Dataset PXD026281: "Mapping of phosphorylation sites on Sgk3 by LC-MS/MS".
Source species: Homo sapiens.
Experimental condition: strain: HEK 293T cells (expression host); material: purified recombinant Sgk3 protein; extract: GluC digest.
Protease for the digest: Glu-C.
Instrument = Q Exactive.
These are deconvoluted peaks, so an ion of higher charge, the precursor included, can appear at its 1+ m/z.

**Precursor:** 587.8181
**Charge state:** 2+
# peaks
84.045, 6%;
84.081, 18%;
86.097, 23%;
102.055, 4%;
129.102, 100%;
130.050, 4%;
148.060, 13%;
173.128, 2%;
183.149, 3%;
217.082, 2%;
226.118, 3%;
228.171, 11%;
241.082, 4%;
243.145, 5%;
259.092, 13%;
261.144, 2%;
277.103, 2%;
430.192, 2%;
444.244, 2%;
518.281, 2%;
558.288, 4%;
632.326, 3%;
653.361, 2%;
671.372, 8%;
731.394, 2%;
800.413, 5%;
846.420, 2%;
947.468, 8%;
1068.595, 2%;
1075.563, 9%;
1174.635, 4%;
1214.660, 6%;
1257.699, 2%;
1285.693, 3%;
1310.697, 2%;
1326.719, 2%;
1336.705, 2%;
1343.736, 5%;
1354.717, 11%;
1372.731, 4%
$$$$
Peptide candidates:
- VKTDVNKIEE (prob. 99%)
PTMs: none; Calculated monoisotopic mass: 1173.6241 Da; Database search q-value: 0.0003; Order taken from the database: K7-I8
Interpreted peaks: 86.10 imm(L/I), 84.08 imm(K-NH3), 148.06 y1, 259.09 y2-H2O, 228.17 b2, 1075.56 y9, 947.47 y8, 84.05 imm(E-H2O), 102.06 imm(E), 130.05 y1-H2O, 1174.64 precursor, 632.33 y5, 430.19 int TDVN, 731.39 y6, 518.28 y4, 444.24 b4, 846.42 y7, 277.10 y2